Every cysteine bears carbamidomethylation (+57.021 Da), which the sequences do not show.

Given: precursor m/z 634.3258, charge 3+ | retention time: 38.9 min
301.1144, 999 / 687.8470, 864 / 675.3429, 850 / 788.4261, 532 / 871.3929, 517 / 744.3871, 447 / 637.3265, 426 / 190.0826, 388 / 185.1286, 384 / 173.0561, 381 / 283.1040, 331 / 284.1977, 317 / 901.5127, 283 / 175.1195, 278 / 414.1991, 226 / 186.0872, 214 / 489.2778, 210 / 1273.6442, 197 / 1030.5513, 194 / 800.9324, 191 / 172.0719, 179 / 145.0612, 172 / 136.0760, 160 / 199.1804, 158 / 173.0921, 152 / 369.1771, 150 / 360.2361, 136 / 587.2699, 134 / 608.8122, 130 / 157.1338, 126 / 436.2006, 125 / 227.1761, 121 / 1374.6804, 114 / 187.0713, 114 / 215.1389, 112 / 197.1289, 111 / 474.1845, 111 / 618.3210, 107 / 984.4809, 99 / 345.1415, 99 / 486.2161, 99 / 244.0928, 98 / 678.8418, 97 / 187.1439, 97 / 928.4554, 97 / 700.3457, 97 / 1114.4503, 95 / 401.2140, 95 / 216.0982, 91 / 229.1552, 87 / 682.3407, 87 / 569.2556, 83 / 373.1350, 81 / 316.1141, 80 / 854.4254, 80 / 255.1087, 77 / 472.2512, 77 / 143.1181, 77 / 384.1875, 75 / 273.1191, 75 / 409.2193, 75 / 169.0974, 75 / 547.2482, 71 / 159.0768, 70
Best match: DGQLLTGGEELLGEEGRK 99%
Formula: C79H133N23O31 | Theoretical neutral mass: 1899.9538 Da | Matched intensity: 68% | Backbone bonds with an ion: 13 of 17 | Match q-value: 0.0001 | Species: Myxococcus xanthus
Interpreted peaks: y3 +GRK at 360.2361, y4 +E at 489.2778, y5 +E at 618.3210, y6 +G at 675.3429, y7 +L at 788.4261, y8 +L at 901.5127, y9 +E at 1030.5513, y11²⁺ +GE at 608.8122, y12 +G at 1273.6442, y12²⁺ at 637.3265, y13 +T at 1374.6804, y13²⁺ at 687.8470, y14²⁺ +L at 744.3871, y15²⁺ +L at 800.9324, b2 +DG at 173.0561, b3 +Q at 301.1144, b4 +L at 414.1991, y4-NH3 at 472.2512, y13-H2O²⁺ at 678.8418, b3-H2O at 283.1040, a2 at 145.0612, a3 at 273.1191, internal TG at 159.0768, internal GQ at 186.0872, internal GE at 187.0713, internal LT-CO at 187.1439, internal LT-H2O at 197.1289, internal LL-CO at 199.1804, internal LT at 215.1389, internal TGG at 216.0982, internal LL at 227.1761, internal GGE at 244.0928, internal LLG at 284.1977, internal GEE at 316.1141, internal TGGE at 345.1415, internal GGEE at 373.1350

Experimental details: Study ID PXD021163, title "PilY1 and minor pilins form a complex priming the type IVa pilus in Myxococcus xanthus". The sample is from Myxococcus xanthus DK 1622. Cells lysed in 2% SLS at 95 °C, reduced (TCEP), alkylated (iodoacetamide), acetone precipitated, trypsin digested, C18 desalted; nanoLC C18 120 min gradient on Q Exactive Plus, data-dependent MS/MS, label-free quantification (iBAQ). Experimental condition: strain: DK1622 derivative. Enzyme used for proteolysis: trypsin.